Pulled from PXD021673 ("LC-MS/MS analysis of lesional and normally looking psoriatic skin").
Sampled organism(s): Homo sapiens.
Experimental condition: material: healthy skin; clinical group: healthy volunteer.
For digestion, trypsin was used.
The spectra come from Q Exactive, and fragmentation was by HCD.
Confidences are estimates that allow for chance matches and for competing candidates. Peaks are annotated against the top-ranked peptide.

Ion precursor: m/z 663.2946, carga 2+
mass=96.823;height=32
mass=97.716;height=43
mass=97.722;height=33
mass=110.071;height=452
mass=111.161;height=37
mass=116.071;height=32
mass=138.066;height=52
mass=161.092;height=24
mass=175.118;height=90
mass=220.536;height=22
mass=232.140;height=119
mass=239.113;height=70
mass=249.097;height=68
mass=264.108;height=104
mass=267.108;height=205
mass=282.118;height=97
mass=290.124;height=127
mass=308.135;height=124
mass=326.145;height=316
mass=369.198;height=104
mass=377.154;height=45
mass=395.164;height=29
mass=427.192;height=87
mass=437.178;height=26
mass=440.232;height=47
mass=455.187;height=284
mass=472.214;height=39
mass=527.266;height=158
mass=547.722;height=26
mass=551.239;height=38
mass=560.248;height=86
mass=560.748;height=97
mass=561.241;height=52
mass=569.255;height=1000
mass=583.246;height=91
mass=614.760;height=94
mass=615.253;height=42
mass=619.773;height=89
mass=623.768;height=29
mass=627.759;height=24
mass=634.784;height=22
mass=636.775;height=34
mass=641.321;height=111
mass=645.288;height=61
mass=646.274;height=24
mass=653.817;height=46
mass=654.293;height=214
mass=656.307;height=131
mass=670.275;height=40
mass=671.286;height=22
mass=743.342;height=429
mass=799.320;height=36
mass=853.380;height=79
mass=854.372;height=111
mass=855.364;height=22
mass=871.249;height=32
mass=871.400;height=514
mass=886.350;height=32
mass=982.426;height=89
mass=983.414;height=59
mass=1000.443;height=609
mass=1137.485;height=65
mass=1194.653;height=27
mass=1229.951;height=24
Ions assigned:
175.118 y1 +R
232.140 y2 +G
369.198 y3 +H
440.232 y4 +A
527.266 y5 +S
656.307 y6 +E
743.342 y7 +S
871.400 y8 +Q
1000.443 y9 +E
1137.485 y10 +H
569.255 y10^2
619.773 y11^2 +T
326.145 b3 +STH
455.187 b4 +E
583.246 b5 +Q
670.275 b6 +S
799.320 b7 +E
886.350 b8 +S
547.722 b10^2 +AH
853.380 y8-H2O
854.372 y8-NH3
427.192 y8-H2O^2
982.426 y9-H2O
983.414 y9-NH3
560.248 y10-H2O^2
308.135 b3-H2O
437.178 b4-H2O
161.092 a2
654.293 parent-H2O^2
239.113 internal-TH
249.097 internal-HE-H2O
267.108 internal-HE
377.154 internal-HEQ-H2O
395.164 internal-HEQ
110.071 Imm-H
560.748 y10-H2O^2 M+1
Top candidate: STHEQSESAHGR - high, 99%
Theoretical neutral mass: 1324.5756 Da | Explained intensity: 82% | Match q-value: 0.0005 | Protein: Filaggrin (FLG, P20930) | Cleavage: one end was not made by the enzyme | Order not shown by the fragments: none